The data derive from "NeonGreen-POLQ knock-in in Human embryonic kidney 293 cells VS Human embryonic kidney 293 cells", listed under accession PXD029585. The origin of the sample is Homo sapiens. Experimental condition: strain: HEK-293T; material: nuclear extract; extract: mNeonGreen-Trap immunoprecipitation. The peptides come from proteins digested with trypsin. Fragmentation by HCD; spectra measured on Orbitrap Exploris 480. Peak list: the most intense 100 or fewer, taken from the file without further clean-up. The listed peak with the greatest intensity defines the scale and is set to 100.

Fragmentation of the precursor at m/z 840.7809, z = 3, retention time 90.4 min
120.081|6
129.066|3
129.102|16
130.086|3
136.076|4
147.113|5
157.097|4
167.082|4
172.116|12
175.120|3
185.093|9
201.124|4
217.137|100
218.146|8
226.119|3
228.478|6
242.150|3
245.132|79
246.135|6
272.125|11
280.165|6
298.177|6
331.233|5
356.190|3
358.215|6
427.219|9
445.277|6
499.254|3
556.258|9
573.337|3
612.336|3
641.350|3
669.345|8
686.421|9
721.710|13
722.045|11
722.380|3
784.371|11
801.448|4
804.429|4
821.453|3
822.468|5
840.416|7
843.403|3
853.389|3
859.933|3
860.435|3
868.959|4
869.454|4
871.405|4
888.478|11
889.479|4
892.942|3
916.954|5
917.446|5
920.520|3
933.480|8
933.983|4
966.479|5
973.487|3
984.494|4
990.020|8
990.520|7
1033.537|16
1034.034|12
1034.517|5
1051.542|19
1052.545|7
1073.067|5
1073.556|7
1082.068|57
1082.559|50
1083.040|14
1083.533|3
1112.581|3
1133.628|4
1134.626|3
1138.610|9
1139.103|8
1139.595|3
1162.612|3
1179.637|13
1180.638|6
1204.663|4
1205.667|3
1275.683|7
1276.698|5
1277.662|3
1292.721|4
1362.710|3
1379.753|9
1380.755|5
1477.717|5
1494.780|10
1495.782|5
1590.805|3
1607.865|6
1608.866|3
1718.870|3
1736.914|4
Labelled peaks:
147.11: y(1)+
331.23: y(3)+
445.28: y(4)+
573.34: y(5)+
686.42: y(6)+
801.45: y(7)+
888.48: y(8)+
1051.54: y(9)+
1179.64: y(10)+
1292.72: y(11)+
1379.75: y(12)+
1494.78: y(13)+
1607.87: y(14)+
804.43: y(14)++
1736.91: y(15)+
868.96: y(15)++
933.48: y(16)++
990.02: y(17)++
1033.54: y(18)++
1082.07: y(19)++
721.71: y(19)+++
1138.61: y(20)++
245.13: b(2)+
358.22: b(3)+
129.10: y(1)-H2O+
130.09: y(1)-NH3+
201.12: y(2)-NH3+
1034.52: y(9)-NH3+
1162.61: y(10)-NH3+
1073.07: y(19)-H2O++
1073.56: y(19)-NH3++
217.14: a(2)+
157.10: int. PS-CO
167.08: int. PS-H2O
185.09: int. PS
242.15: int. LQ
280.17: int. IPS-H2O
298.18: int. IPS
356.19: int. LQN
427.22: int. PSLE
556.26: int. PSLEE
669.35: int. PSLEEL
136.08: Imm-Y
246.14: b(2)+ iso1
722.05: y(19)+++ iso1
722.38: y(19)+++ iso2
869.45: y(15)++ iso1
889.48: y(8)+ iso1
933.98: y(16)++ iso1
990.52: y(17)++ iso1
1034.03: y(18)++ iso1
1052.55: y(9)+ iso1
1139.10: y(20)++ iso1
1139.60: y(20)++ iso2
1180.64: y(10)+ iso1
1380.76: y(12)+ iso1
1495.78: y(13)+ iso1
1608.87: y(14)+ iso1
Call: MIIPSLEELDSLKYSDLQNLAK
Assignment confidence: very strong, 99%
Close rivals: none close
Mods: none | Calculated mass: 2519.3193 Da | Matched intensity: 71% | Cleavages seen: 19 of 21 | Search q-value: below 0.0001 | Protein: Nucleolar and spindle-associated protein 1 (NUSAP1, Q9BXS6) | Organism: Homo sapiens | Residues the ladder does not order: M1-I2, L20-A21